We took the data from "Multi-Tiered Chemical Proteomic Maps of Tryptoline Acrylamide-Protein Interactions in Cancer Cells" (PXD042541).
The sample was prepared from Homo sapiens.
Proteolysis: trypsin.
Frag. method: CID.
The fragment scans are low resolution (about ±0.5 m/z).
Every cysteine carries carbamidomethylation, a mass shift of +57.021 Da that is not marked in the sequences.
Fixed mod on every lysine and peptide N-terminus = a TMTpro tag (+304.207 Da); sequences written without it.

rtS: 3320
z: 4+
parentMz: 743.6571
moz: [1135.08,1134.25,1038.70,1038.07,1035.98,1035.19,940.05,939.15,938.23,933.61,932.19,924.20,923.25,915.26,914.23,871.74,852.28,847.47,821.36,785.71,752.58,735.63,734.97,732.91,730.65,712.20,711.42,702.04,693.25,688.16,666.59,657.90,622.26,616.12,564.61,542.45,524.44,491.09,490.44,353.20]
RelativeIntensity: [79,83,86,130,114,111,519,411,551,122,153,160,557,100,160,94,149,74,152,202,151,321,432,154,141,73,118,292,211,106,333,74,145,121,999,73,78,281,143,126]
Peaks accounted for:
491.09  y3++
564.61  y4++
734.97  y7++
785.71  y8++
821.36  y9++
871.74  y10++
1134.25  y15++
353.20  b3++
542.45  b7++
616.12  b8++
666.59  b9++
702.04  b10++
752.58  b11++
923.25  b14++
1035.98  b16-H2O++
Peptide: REDGGYTFTATPEDFPKK 99%
Modified residues: only the fixed ones
Molecular formula: C116[13C]21H210N26[15N]6O40
Matched intensity: 48%
Protein: Transducin beta-like protein 2 (TBL2, Q9Y4P3)
Position in protein: 169-186
Taxon: Homo sapiens
Measured neutral mass: 2970.599 Da